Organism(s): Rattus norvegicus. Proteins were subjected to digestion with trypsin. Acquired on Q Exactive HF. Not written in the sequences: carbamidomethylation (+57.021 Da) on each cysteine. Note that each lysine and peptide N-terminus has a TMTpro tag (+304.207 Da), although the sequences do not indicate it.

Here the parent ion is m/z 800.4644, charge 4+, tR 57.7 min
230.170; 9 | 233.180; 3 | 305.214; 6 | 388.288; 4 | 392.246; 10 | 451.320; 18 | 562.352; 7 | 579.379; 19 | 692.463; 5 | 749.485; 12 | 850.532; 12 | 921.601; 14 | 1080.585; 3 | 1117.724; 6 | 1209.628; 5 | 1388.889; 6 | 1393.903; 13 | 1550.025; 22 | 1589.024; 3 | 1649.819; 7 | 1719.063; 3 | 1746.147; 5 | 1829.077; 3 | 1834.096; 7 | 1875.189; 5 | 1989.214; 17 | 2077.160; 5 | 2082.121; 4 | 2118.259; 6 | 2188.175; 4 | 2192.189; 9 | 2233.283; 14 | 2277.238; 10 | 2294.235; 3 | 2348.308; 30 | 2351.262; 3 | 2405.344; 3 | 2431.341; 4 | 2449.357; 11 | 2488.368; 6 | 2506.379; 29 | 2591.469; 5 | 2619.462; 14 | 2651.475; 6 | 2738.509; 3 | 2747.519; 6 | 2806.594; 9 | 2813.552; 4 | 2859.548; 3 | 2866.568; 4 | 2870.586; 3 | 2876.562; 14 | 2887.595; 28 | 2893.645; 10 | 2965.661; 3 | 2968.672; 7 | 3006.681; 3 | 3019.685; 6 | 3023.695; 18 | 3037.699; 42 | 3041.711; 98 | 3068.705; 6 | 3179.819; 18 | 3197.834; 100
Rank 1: SPKPVKPVEDEDDTGLQK [very high]
Chemical formula: C117[13C]28H240N26[15N]8O44; Theoretical neutral mass: 3197.8290 Da; Precursor error: -0.2 ppm; Explained intensity: 21%; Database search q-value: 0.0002; Neutral mass: 3197.828 Da
Fragment matches: 451.32 [y1], 579.38 [y2], 692.46 [y3], 749.49 [y4], 850.53 [y5], 1080.59 [y7], 1209.63 [y8], 1649.82 [y12], 2082.12 [y13], 392.25 [b1], 921.60 [b3], 1117.72 [b5], 1550.03 [b6], 1746.15 [b8], 1875.19 [b9], 562.35 [y2-17], 305.21 [cleaved tag]